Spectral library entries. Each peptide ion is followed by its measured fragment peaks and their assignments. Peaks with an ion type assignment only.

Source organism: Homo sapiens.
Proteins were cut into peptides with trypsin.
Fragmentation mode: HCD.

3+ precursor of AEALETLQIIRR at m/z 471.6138
```
102.0556,12 <imm(E)>
112.0874,1 <imm(R-NH3)>
157.1339,5 <int. AL-CO>
173.0924,38 <a2>
175.1193,8 <y1>
185.1289,3 <int. AL>
201.0874,31 <b2>
215.1397,1 <int. TL>
243.1340,1 <int. LE>
272.1243,7 <b3>
399.7694,2 <y6(2+)>
427.2778,1 <y3-NH3>
450.2931,10 <y7(2+)>
505.8093,4 <y8-H2O(2+)>
514.8150,22 <y8(2+)>
540.3629,1 <y4-NH3>
571.3572,27 <y9(2+)>
597.8708,2 <y10-H2O(2+)>
606.8757,100 <y10(2+)>
662.3918,5 <y11-H2O(2+)>
668.4213,2 <y5-NH3>
671.3971,11 <y11(2+)>
671.8984,11 <y11(2+) iso1>
685.4486,1 <y5>
781.5067,1 <y6-NH3>
882.5539,3 <y7-NH3>
1011.5954,2 <y8-NH3>
```
How sure: very high

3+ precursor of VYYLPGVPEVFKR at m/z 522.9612
```
102.0551,4 <imm(E)>
120.0810,9 <imm(F)>
127.0867,4 <int. PG-CO>
136.0754,100 <imm(Y)>
155.0812,60 <int. PG>
175.1188,14 <y1>
199.1073,3 <int. PE-CO>
227.1012,4 <int. PE>
235.1435,53 <a2>
254.1490,33 <int. PGV>
263.1385,35 <b2>
299.1384,11 <int. YY-CO>
326.1717,4 <int. VPE>
327.1328,9 <int. YY>
388.2255,26 <y6(2+)>
426.2018,12 <b3>
437.7590,3 <y7(2+)>
450.2824,4 <y3>
514.7972,30 <y9(2+)>
549.3486,10 <y4>
678.3911,6 <y5>
775.4443,98 <y6>
931.5327,12 <y8>
1028.5857,22 <y9>
```
How sure: very high

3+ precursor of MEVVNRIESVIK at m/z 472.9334
```
104.0534,54 <imm(M)>
129.1026,14 <y1-H2O>
130.0865,17 <y1-NH3>
147.1130,28 <y1>
233.0956,43 <a2>
242.1865,3 <y2-H2O>
260.1972,13 <y2>
261.0906,34 <b2>
360.1584,3 <b3>
446.2977,7 <y4>
479.7875,7 <y8(2+)>
529.3221,29 <y9(2+)>
578.8565,100 <y10(2+)>
634.3726,11 <y11-H2O(2+)>
643.3780,86 <y11(2+)>
```
How sure: very high